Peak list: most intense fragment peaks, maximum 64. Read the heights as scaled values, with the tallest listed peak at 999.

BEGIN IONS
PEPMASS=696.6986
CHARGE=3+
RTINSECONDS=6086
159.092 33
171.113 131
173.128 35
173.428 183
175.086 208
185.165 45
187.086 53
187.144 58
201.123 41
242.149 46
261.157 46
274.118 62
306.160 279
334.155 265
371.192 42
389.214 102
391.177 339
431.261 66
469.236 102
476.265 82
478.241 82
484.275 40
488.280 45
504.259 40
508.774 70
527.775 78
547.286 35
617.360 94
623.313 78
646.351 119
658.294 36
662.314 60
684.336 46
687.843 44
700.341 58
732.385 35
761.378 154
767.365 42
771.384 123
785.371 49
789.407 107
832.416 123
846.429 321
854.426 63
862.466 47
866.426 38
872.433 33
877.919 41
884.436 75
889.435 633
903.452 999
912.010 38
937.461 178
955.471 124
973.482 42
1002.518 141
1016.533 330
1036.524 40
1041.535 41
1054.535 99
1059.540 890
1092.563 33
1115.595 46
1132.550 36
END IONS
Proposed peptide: AVAELTDATTVIGGGDSVNAVK (confidence 0.99)
Precursor mass error: -0.3 ppm
Share of listed intensity explained: 35%
Bond coverage: 14 of 21
Protein: Phosphoglycerate kinase (pgk, A0ABV1D829)
Protein's organism: Enterocloster hominis
Neutral mass: 2087.074 Da
Order taken from the database: A1-V2, T6-A8, S17-V18, N19-K22
Fragment matches: 431.26: y4, 617.36: y6 +SV, 732.39: y7 +D, 789.41: y8 +G, 846.43: y9 +G, 903.45: y10 +G, 1016.53: y11 +I, 508.77: y11++, 1115.60: y12 +V, 171.11: b2 +AV, 242.15: b3 +A, 371.19: b4 +E, 484.28: b5 +L, 771.38: b8 +TDA, 872.43: b9 +T, 973.48: b10 +T, 854.43: b9-H2O, 955.47: b10-H2O, 1054.54: b11-H2O
Likely also present: FWGLGADGTVGANK/2 at m/z 696.85, with 261.16: y2, 334.16: b2, 389.21: y4, 391.18: b3, 488.28: y5, 504.26: b4, 646.35: y7, 761.38: y8, 832.42: y9, 889.44: y10, 1002.52: y11, 1059.54: y12

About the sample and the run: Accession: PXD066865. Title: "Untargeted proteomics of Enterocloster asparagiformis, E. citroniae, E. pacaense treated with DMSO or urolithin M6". The sample: material: cell lysate; treatment: vehicle (DMSO); time: 4 h. Digestion enzyme: trypsin. Data acquired on Orbitrap Fusion.